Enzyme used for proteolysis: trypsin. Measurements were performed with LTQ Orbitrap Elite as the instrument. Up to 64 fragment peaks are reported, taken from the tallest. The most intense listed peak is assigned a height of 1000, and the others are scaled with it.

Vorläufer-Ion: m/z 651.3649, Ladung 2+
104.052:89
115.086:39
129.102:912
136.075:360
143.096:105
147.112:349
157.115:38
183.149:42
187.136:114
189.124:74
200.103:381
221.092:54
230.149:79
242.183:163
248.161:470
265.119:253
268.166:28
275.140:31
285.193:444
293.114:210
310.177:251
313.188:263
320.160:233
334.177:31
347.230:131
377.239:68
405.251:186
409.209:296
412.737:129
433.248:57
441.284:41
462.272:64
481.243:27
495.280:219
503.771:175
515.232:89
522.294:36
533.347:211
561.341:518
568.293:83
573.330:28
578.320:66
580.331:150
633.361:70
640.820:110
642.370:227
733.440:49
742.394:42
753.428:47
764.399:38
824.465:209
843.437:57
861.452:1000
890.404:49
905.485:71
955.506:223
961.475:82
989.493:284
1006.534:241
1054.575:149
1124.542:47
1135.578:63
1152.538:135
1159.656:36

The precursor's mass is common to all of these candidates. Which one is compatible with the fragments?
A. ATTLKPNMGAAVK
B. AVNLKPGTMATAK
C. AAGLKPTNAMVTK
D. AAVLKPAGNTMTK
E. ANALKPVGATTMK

Answer C: AAGLKPTNAMVTK. How many b and y ions does each candidate match? 2 for A, 2 for B, 17 for C, 7 for D and 3 for E.

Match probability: 0.99
Marked peaks:
y1+ +K: 147.112
y2+ +T: 248.161
y3+ +V: 347.230
y7+: 764.399
y8+ +P: 861.452
y9++ +K: 495.280
y11+ +GL: 1159.656
y11++: 580.331
b3+ +AAG: 200.103
b4+ +L: 313.188
b5+ +K: 441.284
b8+ +PTN: 753.428
b9+ +A: 824.465
b9++: 412.737
b10+ +M: 955.506
b11+ +V: 1054.575
b12++ +T: 578.320
y1-H2O+: 129.102
y2-H2O+: 230.149
y8-H2O+: 843.437
a2+: 115.086
a4+: 285.193
int. PTNAM: 515.232
imm(M): 104.052